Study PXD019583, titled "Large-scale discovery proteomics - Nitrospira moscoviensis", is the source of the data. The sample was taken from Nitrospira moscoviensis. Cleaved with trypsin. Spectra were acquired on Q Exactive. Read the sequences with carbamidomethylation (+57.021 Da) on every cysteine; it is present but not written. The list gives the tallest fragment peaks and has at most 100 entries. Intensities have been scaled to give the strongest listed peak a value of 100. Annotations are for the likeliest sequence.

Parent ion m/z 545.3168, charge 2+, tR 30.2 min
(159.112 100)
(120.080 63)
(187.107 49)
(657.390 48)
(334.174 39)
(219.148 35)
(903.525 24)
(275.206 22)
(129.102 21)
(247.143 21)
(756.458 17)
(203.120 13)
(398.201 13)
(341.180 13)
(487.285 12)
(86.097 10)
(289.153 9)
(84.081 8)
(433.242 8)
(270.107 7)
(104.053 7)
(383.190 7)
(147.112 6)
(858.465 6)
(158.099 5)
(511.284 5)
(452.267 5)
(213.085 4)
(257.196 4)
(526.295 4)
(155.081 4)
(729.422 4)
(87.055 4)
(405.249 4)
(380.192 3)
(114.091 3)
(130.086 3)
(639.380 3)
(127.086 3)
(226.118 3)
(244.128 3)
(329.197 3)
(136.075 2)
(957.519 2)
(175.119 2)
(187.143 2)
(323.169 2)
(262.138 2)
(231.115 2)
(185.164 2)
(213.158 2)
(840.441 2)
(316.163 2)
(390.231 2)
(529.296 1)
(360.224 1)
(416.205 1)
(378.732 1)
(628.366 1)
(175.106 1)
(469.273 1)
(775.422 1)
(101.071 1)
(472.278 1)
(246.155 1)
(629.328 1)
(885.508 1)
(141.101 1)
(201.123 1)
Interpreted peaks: 147.112: y1 +K; 275.206: y2 +K; 390.231: y3 +D; 487.285: y4 +P; 657.390: y6 +IG; 329.197: y6^2; 756.458: y7 +V; 378.732: y7^2; 903.525: y8 +F; 452.267: y8^2; 187.107: b2 +SV; 334.174: b3 +F; 433.242: b4 +V; 129.102: y1-18; 130.086: y1-17; 257.196: y2-18; 469.273: y4-18; 526.295: y5-18; 639.380: y6-18; 885.508: y8-18; 316.163: b3-18; 159.112: a2; 405.249: a4; 127.086: int GP-28; 155.081: int GP; 185.164: int VI-28; 213.085: int PD; 213.158: int VI; 219.148: int VF-28; 244.128: int DK; 247.143: int VF; 270.107: int GPD; 341.180: int PDK; 360.224: int FVI; 383.190: int IGPD; 398.201: int GPDK; 84.081: K-17 immonium; 86.097: L/I immonium; 120.080: F immonium
Proposed peptides:
- SVFVIGPDKK (99%)
Molecular formula: C51H84N12O14
Calculated monoisotopic mass: 1088.6230 Da
Explained intensity: 86%
Bond coverage: 7 of 9
Protein's organism: Nitrospira moscoviensis
Measured neutral mass: 1088.619 Da
Order not shown by the fragments: S1-V2, I5-G6